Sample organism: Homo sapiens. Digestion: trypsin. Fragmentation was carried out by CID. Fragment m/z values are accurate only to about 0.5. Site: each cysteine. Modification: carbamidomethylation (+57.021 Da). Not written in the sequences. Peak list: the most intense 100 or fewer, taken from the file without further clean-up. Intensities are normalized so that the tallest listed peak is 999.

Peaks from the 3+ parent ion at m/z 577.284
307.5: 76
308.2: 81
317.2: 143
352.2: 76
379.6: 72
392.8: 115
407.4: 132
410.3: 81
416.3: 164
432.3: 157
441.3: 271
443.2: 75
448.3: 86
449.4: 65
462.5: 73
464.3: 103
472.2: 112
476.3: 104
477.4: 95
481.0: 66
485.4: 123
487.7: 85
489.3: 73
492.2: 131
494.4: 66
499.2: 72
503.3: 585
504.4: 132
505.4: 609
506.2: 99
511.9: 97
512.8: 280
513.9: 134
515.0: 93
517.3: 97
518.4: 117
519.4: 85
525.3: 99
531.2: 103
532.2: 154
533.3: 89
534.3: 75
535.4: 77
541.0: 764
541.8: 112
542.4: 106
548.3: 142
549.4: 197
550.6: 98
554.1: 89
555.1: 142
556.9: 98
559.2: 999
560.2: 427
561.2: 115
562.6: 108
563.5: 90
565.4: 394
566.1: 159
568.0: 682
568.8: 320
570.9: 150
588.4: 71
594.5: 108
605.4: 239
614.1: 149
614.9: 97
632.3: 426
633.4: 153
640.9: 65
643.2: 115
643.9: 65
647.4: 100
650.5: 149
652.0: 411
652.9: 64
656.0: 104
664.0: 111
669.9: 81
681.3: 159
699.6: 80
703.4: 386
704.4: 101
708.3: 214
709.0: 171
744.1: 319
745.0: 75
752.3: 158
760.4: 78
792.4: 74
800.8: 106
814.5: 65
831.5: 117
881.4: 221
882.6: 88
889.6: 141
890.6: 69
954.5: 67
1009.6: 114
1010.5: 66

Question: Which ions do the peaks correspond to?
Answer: 317.2 y(3)+; 503.3 y(5)+; 650.5 y(6)+; 549.4 y(9)++; 541.0 b(8)++; 792.4 b(13)++; 472.2 b(7)++ or b(11)+++; 504.4 y(5)+ iso1

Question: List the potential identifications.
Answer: AREYIYM(+15.99)HFGEVAK
Match probability: 99%

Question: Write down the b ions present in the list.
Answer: b8 and b13.

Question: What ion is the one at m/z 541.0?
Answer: Peak m/z 541.0 -> b(8)++: the first 8 residues (AREYIYMH), charge 2+.